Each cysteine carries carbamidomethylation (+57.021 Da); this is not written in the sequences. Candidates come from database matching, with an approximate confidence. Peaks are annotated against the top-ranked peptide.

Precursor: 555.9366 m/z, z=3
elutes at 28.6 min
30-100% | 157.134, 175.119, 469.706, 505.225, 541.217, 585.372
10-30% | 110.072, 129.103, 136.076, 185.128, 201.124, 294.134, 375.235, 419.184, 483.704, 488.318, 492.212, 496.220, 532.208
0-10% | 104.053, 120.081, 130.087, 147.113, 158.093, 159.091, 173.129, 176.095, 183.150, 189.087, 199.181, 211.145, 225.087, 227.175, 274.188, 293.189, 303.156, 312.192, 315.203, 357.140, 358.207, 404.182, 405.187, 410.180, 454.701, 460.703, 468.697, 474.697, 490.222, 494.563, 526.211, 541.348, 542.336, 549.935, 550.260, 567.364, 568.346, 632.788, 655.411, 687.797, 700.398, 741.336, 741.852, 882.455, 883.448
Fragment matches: no ion series assigned
Top hit: no confident match

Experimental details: Organism of origin: Salmo salar. Conditions of this sample: material: blood serum. The proteins had been digested by trypsin. The fragmentation method was HCD, and the measurements were made on Q Exactive.